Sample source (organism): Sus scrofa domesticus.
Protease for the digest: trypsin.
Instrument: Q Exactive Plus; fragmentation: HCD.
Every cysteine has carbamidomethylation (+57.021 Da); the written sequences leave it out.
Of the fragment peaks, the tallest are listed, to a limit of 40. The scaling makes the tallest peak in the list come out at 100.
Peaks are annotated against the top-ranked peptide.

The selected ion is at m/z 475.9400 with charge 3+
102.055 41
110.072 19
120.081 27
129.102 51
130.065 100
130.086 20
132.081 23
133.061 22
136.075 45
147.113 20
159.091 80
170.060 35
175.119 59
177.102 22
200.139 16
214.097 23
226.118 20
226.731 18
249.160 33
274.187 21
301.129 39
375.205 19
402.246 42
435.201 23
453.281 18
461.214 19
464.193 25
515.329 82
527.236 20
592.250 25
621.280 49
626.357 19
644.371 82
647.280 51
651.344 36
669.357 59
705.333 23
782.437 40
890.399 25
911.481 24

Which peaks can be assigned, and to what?
175.119 [y1], 274.187 [y2], 402.246 [y3], 515.329 [y4], 644.371 [y5], 453.281 [b4], 669.357 [b6], 782.437 [b7], 911.481 [b8], 651.344 [b6-H2O], 102.055 [immonium E]

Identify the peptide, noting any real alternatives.
KPNIESLELQVR (99%)

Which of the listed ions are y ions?
y1, y2, y3, y4 and y5.

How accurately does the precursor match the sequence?
The computed m/z is 475.9402; the error is therefore -0.4 ppm.

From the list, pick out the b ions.
b4, b6, b7 and b8.